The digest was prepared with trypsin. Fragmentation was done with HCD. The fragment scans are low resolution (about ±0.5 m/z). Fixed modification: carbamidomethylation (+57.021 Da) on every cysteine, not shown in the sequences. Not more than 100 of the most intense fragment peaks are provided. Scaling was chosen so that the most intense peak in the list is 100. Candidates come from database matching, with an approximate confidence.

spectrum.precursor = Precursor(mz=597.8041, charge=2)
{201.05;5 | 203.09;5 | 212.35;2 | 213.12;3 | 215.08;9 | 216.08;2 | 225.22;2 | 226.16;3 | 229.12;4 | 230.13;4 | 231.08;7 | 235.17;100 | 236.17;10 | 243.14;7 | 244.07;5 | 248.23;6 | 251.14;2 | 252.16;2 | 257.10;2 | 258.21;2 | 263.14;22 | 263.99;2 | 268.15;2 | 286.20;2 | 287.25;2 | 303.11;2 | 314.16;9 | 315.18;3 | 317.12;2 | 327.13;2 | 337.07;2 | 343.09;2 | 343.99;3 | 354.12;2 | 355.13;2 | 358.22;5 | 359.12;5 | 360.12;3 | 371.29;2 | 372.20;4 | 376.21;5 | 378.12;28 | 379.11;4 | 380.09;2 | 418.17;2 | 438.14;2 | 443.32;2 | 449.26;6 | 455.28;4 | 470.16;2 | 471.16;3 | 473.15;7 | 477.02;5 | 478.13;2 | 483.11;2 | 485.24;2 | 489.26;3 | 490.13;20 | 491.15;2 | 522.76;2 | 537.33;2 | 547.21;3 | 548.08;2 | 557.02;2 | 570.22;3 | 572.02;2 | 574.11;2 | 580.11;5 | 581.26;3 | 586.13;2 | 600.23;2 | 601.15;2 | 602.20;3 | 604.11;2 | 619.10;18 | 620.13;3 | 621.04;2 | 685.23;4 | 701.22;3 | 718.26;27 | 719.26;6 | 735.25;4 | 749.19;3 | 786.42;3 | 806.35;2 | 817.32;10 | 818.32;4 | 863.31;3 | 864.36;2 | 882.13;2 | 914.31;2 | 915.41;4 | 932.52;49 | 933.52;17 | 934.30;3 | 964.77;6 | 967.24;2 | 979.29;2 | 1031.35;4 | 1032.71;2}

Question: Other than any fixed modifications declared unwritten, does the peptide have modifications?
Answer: No, nothing to report.

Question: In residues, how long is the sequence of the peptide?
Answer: 10 residues.

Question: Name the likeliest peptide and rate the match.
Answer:
1. YVDVVENQTK (0.99)

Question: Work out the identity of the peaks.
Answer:
235.17 → a2
932.52 → y8
378.12 → b3
718.26 → y6
263.14 → b2
490.13 → y4
619.10 → y5
933.52 → y8 13C
817.32 → y7
231.08 → y2-17
473.15 → y4-17
449.26 → a4
719.26 → y6 13C
248.23 → y2
359.12 → y3-17
376.21 → y3
915.41 → y8-17
379.11 → b3 13C
818.32 → y7 13C
620.13 → y5 13C
602.20 → y5-17
491.15 → y4 13C

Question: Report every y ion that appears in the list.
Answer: y2, y3, y4, y5, y6, y7 and y8.

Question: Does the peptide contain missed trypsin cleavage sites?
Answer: There are none.

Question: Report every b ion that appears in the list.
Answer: b2 and b3.